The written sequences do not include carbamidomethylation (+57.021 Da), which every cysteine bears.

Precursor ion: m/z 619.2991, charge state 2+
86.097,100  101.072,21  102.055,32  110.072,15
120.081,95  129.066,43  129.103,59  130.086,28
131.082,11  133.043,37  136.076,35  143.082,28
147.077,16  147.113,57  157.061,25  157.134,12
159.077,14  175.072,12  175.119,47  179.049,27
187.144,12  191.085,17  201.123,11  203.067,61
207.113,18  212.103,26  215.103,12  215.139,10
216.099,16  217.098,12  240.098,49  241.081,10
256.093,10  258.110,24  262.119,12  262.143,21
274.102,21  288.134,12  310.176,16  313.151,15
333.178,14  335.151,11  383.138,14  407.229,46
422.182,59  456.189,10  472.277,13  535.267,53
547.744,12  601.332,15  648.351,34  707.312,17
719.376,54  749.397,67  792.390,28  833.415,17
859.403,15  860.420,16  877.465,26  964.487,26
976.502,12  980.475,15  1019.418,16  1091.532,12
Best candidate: EQFNPNTPYK (confidence 0.99)
Precursor error: +5.0 ppm
Share of listed intensity explained: 34%
Cleavages seen: 6 of 9
Precursor neutral mass: 1236.584 Da
Order not shown by the fragments: E1-Q2, P5-T7
Marked peaks:
mz,ion
120.081,Imm-F
129.103,y1-H2O
147.113,y1
719.376,y6
240.098,b2-H2O
407.229,y3
136.076,Imm-Y
102.055,a1
130.086,y1-NH3
258.110,b2
101.072,Imm-Q
833.415,y7
310.176,y2
980.475,y8
313.151,internal-PNT
241.081,b2-NH3

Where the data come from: Proteolytic enzyme: trypsin. For these spectra the fragmentation method was HCD.